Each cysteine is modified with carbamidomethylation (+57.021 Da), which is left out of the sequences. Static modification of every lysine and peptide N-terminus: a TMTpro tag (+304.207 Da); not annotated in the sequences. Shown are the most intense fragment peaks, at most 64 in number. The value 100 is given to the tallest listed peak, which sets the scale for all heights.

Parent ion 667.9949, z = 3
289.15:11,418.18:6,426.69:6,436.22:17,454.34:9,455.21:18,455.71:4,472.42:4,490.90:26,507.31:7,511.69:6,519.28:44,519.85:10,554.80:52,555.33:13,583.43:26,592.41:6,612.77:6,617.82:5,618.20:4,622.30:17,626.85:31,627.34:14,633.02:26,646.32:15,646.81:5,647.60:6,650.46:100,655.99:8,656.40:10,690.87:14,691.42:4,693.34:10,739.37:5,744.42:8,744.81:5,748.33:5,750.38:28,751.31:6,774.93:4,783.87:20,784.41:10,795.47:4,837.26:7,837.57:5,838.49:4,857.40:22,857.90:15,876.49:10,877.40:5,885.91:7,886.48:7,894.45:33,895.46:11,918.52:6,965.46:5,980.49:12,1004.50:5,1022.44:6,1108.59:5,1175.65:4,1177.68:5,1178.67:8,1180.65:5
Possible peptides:
#1 TAGGGFGGAGAGSGADAFGGR	0.99
Mods: only the fixed ones
Calculated mass: 2000.9625 Da
Matched intensity: 59%
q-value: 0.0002
Residues the ladder does not order: T1-F6, G20-R21
Peak assignments:
289.15	y3
418.18	y4-H2O
436.22	y4
455.21	b8 2+
490.90	b9 2+
507.31	y5
511.69	y12 2+
519.28	b10 2+
554.80	b11 2+
583.43	b12 2+
617.82	b13-H2O 2+
622.30	y6
626.85	b13 2+
646.32	b14-H2O 2+
690.87	b15 2+
693.34	y7
739.37	b16-H2O 2+
748.33	b16 2+
750.38	y8
751.31	y8 M+1
774.93	b17-H2O 2+
783.87	b17 2+
795.47	b6
837.26	y9
857.40	b18 2+
885.91	b19 2+
894.45	y10
895.46	y10 M+1
965.46	y11
980.49	b9
1004.50	y12-H2O
1022.44	y12
1108.59	b11

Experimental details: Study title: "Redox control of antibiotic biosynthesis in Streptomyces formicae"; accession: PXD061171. Sample source (organism): Streptomyces formicae. Sample conditions: material: whole-cell biomass; medium: SFM agar; time: 5 days growth. For digestion, trypsin was used. The peptide ions were fragmented by CID; the mass spectrometer was Orbitrap Eclipse. MS2 resolution: low (0.5 m/z tolerance).